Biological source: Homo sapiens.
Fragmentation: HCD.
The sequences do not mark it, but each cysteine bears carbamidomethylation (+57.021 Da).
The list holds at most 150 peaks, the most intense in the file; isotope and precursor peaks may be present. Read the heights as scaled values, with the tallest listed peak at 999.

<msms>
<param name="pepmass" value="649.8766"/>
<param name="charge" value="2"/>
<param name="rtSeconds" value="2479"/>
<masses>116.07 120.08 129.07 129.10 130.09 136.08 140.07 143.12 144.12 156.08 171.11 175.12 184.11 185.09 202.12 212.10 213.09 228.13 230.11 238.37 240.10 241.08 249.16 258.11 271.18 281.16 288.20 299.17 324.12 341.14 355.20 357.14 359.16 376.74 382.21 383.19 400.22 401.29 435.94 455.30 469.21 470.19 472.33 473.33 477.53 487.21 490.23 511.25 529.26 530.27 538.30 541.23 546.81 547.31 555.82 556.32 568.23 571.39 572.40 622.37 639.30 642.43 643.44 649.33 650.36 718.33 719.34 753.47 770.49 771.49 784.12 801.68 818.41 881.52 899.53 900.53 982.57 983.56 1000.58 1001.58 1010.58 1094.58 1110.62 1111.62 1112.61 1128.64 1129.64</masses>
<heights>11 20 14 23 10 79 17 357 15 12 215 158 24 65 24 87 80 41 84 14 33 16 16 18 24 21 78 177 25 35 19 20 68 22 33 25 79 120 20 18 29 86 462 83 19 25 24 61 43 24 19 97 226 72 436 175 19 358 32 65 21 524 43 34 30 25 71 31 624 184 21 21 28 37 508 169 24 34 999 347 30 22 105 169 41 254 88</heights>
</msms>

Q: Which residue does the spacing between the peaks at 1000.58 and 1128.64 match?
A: They sit 128.06 apart, and that matches glutamine (Q) (residue mass 128.06).

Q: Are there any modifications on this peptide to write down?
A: None to report.

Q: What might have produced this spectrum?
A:
1. AVQTEQAVALLR (confidence 99%)

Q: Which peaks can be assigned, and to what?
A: 143.12: a(2), 144.12: a(2) 13C, 171.11: b(2), 175.12: y(1), 202.12: internal QT-CO, 212.10: internal QT-H2O, 228.13: internal VQ, 230.11: internal QT, 240.10: internal EQ-H2O, 258.11: internal EQ, 271.18: a(3), 281.16: b(3)-H2O, 288.20: y(2), 299.17: b(3), 341.14: internal QTE-H2O, 359.16: internal QTE, 382.21: b(4)-H2O, 383.19: b(4)-NH3, 400.22: b(4), 401.29: y(3), 455.30: y(4)-NH3, 472.33: y(4), 473.33: y(4) 13C, 487.21: internal QTEQ, 511.25: b(5)-H2O, 529.26: b(5), 555.82: y(10)-H2O 2+, 556.32: y(10)-H2O 2+ 13C, 571.39: y(5), 572.40: y(5) 13C, 642.43: y(6), 643.44: y(6) 13C, 753.47: y(7)-NH3, 770.49: y(7), 771.49: y(7) 13C, 881.52: y(8)-H2O, 899.53: y(8), 900.53: y(8) 13C, 982.57: y(9)-H2O, 983.56: y(9)-NH3, 1000.58: y(9), 1001.58: y(9) 13C, 1128.64: y(10), 1129.64: y(10) 13C

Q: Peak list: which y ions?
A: y1, y2, y3, y4, y5, y6, y7, y8, y9 and y10.